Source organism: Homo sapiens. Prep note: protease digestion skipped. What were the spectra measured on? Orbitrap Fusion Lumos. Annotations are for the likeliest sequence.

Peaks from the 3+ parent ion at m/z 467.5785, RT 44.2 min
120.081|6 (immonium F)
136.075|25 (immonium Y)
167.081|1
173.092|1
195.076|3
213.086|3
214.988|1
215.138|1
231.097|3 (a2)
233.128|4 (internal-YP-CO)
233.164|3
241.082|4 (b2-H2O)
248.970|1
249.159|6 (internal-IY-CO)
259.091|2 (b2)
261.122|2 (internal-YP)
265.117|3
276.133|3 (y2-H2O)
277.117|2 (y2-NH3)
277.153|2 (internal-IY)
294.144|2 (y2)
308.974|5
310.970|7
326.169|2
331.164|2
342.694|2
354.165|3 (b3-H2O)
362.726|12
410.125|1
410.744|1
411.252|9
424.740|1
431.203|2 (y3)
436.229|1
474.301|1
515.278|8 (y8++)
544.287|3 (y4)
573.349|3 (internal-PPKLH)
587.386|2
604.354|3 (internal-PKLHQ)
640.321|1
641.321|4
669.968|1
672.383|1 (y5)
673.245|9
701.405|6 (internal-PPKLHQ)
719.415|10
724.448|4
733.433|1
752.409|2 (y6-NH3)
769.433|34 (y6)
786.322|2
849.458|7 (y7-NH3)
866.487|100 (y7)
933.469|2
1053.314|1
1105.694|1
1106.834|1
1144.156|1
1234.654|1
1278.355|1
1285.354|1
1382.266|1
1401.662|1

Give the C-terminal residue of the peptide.
Phenylalanine [F].

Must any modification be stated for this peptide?
No, none.

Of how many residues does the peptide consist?
Length: 11 residues.

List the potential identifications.
EEIYPPKLHQF [99%]